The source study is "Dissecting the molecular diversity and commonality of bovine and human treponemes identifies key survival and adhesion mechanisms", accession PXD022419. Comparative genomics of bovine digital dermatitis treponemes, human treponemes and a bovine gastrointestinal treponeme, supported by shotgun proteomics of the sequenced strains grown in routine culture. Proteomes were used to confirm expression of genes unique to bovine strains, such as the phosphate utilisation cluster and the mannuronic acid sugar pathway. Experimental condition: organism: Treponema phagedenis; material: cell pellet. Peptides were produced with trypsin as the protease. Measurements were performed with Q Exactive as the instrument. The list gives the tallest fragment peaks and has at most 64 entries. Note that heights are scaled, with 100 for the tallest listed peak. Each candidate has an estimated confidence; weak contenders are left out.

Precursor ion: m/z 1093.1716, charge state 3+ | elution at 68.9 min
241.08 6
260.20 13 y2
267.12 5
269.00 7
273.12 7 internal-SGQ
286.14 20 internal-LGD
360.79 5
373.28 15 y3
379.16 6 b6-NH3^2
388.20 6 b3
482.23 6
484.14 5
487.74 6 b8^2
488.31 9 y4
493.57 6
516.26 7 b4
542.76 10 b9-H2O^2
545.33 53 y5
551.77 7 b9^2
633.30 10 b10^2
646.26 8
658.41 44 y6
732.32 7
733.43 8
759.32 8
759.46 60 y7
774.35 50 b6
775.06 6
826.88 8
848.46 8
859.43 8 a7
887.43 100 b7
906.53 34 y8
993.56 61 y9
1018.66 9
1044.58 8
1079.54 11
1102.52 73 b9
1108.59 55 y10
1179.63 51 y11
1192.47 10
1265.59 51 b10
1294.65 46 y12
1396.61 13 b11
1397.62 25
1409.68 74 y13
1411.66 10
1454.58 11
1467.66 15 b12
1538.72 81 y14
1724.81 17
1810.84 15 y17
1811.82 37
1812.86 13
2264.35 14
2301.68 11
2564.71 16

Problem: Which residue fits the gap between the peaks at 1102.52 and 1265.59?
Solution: The difference is 163.07, which corresponds to tyrosine (Y), residue mass 163.06.

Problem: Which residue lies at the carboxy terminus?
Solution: Lysine [K].

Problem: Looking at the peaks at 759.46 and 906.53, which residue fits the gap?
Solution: Delta = 147.07; match: phenylalanine (F) (residue mass 147.07).

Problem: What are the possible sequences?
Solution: KMQQEEISQYMASGQEDDADSFTLGDLLK (99%)